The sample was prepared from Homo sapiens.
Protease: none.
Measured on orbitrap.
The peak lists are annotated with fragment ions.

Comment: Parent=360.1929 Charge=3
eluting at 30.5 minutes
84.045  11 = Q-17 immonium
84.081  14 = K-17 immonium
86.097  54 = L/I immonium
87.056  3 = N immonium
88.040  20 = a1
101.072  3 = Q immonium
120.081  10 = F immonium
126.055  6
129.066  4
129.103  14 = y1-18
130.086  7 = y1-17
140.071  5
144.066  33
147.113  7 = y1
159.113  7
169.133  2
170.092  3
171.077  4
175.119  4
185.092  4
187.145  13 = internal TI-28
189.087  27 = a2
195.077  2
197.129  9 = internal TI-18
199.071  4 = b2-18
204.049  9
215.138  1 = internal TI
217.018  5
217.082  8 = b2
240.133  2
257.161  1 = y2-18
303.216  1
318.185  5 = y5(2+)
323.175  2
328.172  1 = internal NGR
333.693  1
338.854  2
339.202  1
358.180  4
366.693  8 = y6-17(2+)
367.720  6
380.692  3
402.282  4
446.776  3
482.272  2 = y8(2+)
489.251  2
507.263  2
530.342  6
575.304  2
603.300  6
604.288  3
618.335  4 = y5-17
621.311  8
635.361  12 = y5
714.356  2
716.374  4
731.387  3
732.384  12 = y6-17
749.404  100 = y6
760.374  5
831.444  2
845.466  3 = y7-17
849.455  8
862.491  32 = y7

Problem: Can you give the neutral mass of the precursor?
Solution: 1077.557 Da, the result of (m/z minus 1.00728) times 3.

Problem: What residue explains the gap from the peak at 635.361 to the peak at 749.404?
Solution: Here the gap is 114.043, a match for asparagine (N) with its residue mass of 114.043.

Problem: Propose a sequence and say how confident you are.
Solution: {"DTINGRFQK": "99%"}

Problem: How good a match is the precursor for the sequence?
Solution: The mass error is +0.2 ppm, as the calculated m/z is 360.1928.

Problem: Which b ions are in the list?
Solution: b2.

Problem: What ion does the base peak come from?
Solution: The ion observed at m/z 749.404 is y6. It represents the last 6 residues (NGRFQK), charge 1+.

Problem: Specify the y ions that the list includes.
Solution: y1, y5, y6, y7 and y8.